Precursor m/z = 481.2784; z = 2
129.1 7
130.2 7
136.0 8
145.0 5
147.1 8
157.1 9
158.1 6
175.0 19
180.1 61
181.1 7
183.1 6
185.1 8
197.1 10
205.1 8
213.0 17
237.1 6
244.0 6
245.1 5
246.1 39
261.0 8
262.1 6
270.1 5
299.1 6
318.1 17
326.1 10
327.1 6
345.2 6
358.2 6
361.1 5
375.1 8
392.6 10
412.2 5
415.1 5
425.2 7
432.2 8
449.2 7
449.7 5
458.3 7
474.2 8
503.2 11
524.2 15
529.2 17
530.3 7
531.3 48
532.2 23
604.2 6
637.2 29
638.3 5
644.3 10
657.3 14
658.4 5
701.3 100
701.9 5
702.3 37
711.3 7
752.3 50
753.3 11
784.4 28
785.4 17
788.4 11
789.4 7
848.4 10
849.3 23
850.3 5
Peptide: IM[Oxidation]GLGVISR (99%)
Mods: oxidation on M2
Formula: C41H76N12O12S
Calculated mass: 960.5426 Da
Matched intensity: 28%
Organism: Trichodesmium erythraeum
Observed mass: 960.542 Da
Assigned peaks: 157.1 y1-H2O, 175.0 y1, 261.0 b2, 262.1 y2, 318.1 b3, 358.2 y3-NH3, 375.1 y3, 474.2 y4, 531.3 y5, 644.3 y6, 701.3 y7, 848.4 y8

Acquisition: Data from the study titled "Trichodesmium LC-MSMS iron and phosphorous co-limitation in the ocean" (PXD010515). Sampled organism(s): Trichodesmium erythraeum IMS101. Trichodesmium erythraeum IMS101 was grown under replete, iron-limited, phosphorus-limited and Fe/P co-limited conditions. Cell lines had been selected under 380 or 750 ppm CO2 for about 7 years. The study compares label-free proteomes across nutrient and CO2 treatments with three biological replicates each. Experimental condition: strain: IMS101. Enzymatic digestion was performed using trypsin. The peptides were measured on Orbitrap Fusion. Fragment masses are of low resolution, good to about 0.5 m/z.